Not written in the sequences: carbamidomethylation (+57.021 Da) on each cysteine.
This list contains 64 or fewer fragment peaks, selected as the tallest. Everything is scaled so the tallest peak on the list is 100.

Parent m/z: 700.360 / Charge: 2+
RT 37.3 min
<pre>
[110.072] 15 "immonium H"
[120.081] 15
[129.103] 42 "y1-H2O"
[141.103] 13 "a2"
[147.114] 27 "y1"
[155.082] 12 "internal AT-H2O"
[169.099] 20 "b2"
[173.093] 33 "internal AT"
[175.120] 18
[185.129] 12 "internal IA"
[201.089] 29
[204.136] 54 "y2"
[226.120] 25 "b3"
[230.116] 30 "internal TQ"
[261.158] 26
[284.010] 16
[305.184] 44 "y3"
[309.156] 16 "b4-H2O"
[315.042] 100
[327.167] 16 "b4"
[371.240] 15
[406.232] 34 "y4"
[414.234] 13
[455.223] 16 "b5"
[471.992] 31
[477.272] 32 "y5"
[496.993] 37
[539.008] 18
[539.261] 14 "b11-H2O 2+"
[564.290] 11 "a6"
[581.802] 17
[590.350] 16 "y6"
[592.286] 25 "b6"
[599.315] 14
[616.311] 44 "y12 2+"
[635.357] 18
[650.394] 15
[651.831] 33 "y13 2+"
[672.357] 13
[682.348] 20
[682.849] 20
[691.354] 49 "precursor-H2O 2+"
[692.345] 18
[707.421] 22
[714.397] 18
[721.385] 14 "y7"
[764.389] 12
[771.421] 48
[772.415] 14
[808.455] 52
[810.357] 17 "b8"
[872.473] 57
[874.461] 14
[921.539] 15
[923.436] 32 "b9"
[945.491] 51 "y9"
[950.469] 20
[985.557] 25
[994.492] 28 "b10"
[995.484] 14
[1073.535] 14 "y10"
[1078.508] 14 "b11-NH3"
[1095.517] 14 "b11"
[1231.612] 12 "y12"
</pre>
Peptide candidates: {"PAGTQHSMIATTGK": 0.99}
Elemental formula: C58H98N18O20S
Bonds covered: 13 of 13
Taxon: Homo sapiens

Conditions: In terms of species, the sample is from Homo sapiens. The spectra were recorded with HCD fragmentation.